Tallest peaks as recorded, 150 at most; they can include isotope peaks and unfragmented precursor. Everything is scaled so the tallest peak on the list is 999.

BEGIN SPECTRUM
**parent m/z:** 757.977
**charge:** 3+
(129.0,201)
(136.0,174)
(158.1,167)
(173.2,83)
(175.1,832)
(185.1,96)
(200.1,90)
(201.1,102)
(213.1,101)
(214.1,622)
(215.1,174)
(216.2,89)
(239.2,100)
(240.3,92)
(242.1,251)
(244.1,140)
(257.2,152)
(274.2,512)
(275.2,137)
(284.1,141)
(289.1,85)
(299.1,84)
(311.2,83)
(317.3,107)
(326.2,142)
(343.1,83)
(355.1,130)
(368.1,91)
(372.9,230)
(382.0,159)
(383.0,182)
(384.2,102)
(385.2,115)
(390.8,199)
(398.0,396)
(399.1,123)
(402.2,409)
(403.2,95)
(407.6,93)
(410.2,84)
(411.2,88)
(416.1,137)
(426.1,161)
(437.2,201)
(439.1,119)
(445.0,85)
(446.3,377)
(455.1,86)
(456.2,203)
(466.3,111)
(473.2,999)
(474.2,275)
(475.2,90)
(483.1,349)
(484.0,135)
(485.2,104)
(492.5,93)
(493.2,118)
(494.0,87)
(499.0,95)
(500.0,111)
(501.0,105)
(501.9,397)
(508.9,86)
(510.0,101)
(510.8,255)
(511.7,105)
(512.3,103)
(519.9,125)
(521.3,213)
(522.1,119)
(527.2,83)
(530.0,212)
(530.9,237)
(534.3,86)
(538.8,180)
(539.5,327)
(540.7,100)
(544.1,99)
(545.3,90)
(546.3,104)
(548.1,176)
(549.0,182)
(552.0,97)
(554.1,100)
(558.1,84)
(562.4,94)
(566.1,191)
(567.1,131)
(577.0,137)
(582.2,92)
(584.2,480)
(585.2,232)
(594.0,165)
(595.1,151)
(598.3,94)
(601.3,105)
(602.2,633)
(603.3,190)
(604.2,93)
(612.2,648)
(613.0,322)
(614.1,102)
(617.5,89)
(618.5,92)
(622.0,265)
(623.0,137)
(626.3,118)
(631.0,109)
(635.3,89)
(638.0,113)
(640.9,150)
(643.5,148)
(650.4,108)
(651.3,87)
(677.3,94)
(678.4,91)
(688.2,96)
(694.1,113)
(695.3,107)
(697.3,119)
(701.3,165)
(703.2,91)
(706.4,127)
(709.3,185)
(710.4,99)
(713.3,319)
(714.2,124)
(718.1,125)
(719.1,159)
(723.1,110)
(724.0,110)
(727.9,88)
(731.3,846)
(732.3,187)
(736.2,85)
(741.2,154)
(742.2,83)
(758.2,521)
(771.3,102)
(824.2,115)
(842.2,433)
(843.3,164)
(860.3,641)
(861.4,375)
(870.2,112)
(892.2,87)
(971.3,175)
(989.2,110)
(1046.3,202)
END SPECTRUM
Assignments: y1 +R at 175.1, y2 +V at 274.2, y3 +Q at 402.2, y4 +A at 473.2, y5 +E at 602.2, y6 +E at 731.3, y7 +E at 860.3, b11++ at 771.3, a2 at 343.1, y3 isotope at 403.2, y4 isotope at 474.2, y5 isotope at 603.3, y6 isotope at 732.3, y7 isotope at 861.4
Top hit: [Acetyl]-T[Phospho]FNIKNDFT[Phospho]EEEEAQVR (confidence 98%)
PTMs: acetylation on the N-terminus, phosphorylation on T1 and phosphorylation on T9
Chemical formula: C91H140N24O40P2
Theoretical neutral mass: 2270.9134 Da
Bonds covered: 7 of 16

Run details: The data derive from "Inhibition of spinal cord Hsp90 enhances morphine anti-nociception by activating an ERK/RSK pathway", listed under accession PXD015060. This sample is of Mus musculus origin. Sample conditions: material: spinal cord lysate; extract: SDS-PAGE gel slice, in-gel trypsin digest. MS/MS acquired on Orbitrap Fusion Lumos. MS2 resolution: low (0.5 m/z tolerance).